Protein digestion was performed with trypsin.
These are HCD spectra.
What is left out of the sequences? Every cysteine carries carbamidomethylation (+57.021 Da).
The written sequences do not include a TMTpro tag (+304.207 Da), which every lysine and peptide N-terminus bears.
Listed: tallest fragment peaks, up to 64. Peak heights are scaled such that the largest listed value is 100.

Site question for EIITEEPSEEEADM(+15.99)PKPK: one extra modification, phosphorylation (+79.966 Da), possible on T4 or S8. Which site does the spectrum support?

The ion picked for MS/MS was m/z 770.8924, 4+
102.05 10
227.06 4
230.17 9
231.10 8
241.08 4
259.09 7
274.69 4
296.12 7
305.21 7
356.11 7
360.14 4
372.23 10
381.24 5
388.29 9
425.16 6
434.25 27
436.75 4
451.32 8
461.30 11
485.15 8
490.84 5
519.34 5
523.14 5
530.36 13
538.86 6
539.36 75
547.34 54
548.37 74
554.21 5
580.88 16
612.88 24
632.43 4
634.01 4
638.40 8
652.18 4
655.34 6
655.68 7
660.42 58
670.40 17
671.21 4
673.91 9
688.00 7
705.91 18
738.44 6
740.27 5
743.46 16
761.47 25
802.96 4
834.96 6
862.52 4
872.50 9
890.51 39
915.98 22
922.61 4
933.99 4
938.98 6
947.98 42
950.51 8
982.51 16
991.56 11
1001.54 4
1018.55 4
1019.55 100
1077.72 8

site: S8 | peptide: EIITEEPS(+79.97)EEEADM(+15.99)PKPK. b4+ at 761.47, b5+ at 890.51 and b6+ at 1019.55 will fit S8 but will not fit T4.

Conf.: 99%
Ion assignments:
- b6+, 1019.55
- y4++, 539.36
- y2+, 548.37
- b3+, 660.42
- b2+, 547.34
- b5+, 890.51
- b1+, 434.25
- b4+, 761.47
- y5++, 612.88
- y7++, 705.91
- y6++, 670.40
- y5-CH4SO++, 580.88
- b4-H2O+, 743.46
- y12-H3PO4++, 982.51
- y2-H2O+, 530.36
- a6+, 991.56
- Imm-E, 102.05
- y7-CH4SO++, 673.91
- b5-H2O+, 872.50
- internal-TE, 231.10
- y4+, 1077.72
- y6-CH4SO++, 638.40
- y1+, 451.32
- whole tag, 305.21
- y12+++, 688.00
- internal-EE, 259.09
- y9++, 834.96
- a2+, 519.34
- y3++, 490.84
- internal-EEPS(+79.97), 523.14
- a5+, 862.52
- y2++, 274.69
- b6-H2O+, 1001.54
- y9-CH4SO++, 802.96
- a3+, 632.43
- y11-H3PO4++, 933.99
- internal-EE-H2O, 241.08
- internal-PS(+79.97)EEE, 652.18
- internal-TEE, 360.14